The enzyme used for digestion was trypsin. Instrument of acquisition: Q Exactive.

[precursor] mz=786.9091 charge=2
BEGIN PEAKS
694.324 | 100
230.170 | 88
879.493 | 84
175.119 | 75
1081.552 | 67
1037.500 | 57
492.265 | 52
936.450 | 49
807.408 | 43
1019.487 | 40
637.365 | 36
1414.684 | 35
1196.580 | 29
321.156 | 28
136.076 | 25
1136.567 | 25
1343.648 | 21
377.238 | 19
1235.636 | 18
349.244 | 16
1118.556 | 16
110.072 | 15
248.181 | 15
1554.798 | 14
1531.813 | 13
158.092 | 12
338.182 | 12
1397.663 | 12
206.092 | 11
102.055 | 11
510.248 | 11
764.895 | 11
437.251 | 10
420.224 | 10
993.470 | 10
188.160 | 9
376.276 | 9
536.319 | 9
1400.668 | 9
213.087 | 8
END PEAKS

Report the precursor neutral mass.
1571.804 Da [(m/z − 1.00728) × 2].

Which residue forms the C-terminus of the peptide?
Arginine [R].

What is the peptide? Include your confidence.
(+229.16)-FDSDIETVVYR [firm]

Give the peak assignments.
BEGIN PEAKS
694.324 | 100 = b4
230.170 | 88 = whole tag
879.493 | 84 = y7
175.119 | 75 = y1
1081.552 | 67 = y9
1037.500 | 57 = b7
492.265 | 52 = b2
936.450 | 49 = b6
807.408 | 43 = b5
1019.487 | 40 = b7-H2O
637.365 | 36 = y5
1414.684 | 35 = unknown
1196.580 | 29 = y10
321.156 | 28 = y2-NH3
136.076 | 25 = immonium Y
1136.567 | 25 = b8
1343.648 | 21 = unknown
377.238 | 19 = b1
1235.636 | 18 = b9
349.244 | 16 = a1
1118.556 | 16 = b8-H2O
110.072 | 15 = unknown
248.181 | 15 = unknown
1554.798 | 14 = unknown
1531.813 | 13 = unknown
158.092 | 12 = y1-NH3
338.182 | 12 = y2
1397.663 | 12 = unknown
206.092 | 11 = unknown
102.055 | 11 = immonium E
510.248 | 11 = unknown
764.895 | 11 = unknown
437.251 | 10 = y3
420.224 | 10 = y3-NH3
993.470 | 10 = unknown
188.160 | 9 = unknown
376.276 | 9 = unknown
536.319 | 9 = y4
1400.668 | 9 = unknown
213.087 | 8 = unknown
END PEAKS

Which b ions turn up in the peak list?
b1, b2, b4, b5, b6, b7, b8 and b9.

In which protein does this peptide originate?
Oxygen sensor histidine kinase NreB (nreB, Q931F6), residues 249 to 259.